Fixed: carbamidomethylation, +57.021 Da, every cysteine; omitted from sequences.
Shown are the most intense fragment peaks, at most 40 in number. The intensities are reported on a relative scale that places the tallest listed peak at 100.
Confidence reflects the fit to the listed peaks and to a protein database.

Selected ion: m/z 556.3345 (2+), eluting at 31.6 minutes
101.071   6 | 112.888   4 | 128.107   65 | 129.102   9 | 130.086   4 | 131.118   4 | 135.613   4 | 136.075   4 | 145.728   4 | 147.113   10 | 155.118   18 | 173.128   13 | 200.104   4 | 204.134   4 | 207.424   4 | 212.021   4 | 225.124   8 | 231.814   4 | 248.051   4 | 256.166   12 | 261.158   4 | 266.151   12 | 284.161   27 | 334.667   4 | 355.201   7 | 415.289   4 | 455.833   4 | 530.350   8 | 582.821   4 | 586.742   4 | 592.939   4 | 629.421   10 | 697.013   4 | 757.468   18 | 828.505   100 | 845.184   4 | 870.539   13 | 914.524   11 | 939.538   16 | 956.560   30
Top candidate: (+42.01)-LQAQVRIGGK, probability 99%
Modifications: acetylation on the N-terminus; Chemical formula: C48H86N16O14; Precursor mass error: +3.2 ppm; Share of listed intensity explained: 73%; Order taken from the database: R6-I7
Identified fragments: {"147.113": "y1", "204.134": "y2", "261.158": "y3", "530.350": "y5", "629.421": "y6", "757.468": "y7", "828.505": "y8", "956.560": "y9", "284.161": "b2", "355.201": "b3", "129.102": "y1-H2O", "130.086": "y1-NH3", "939.538": "y9-NH3", "266.151": "b2-H2O", "128.107": "a1", "256.166": "a2", "200.104": "int QA", "101.071": "imm Q"}

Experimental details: Organism of origin: Homo sapiens. The proteins underwent trypsin digestion. MS2 fragmentation method: HCD.